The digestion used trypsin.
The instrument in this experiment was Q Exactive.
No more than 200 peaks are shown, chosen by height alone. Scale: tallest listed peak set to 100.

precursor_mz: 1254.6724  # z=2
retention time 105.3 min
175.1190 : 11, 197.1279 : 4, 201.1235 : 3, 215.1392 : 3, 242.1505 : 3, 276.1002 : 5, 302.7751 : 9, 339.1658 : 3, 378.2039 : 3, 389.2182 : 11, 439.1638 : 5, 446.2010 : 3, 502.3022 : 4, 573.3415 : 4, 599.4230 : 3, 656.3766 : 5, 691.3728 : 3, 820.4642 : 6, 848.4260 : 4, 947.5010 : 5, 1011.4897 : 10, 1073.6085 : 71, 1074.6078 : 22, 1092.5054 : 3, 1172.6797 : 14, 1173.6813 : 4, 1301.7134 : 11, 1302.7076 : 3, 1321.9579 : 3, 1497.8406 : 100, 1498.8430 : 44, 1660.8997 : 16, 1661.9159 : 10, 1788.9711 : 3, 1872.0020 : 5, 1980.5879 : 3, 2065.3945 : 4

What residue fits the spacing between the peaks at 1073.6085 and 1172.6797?
A residue mass of 99.0684, that of valine (V), matches the observed gap of 99.0712.

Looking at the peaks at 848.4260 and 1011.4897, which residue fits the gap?
They sit 163.0637 apart, and that matches tyrosine (Y) (residue mass 163.0633).

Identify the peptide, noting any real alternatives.
AGLFLAM(+15.99)QYPVEVPGVTVANFLR
Est. probability: 0.99

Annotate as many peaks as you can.
175.1190	y_1+
820.4642	y_7+
1073.6085	y_10+
1172.6797	y_11+
1301.7134	y_12+
1497.8406	y_14+
1660.8997	y_15+
1788.9711	y_16+
242.1505	b_3+
389.2182	b_4+
502.3022	b_5+
573.3415	b_6+
848.4260	b_8+
1011.4897	b_9+
1872.0020	y_17-CH4SO+
656.3766	b_7-CH4SO+
947.5010	b_9-CH4SO+
197.1279	int. PV
201.1235	int. VT
276.1002	int. M(+15.99)Q
439.1638	int. M(+15.99)QY
1074.6078	y_10+ M+1
1173.6813	y_11+ M+1
1302.7076	y_12+ M+1
1498.8430	y_14+ M+1
1661.9159	y_15+ M+1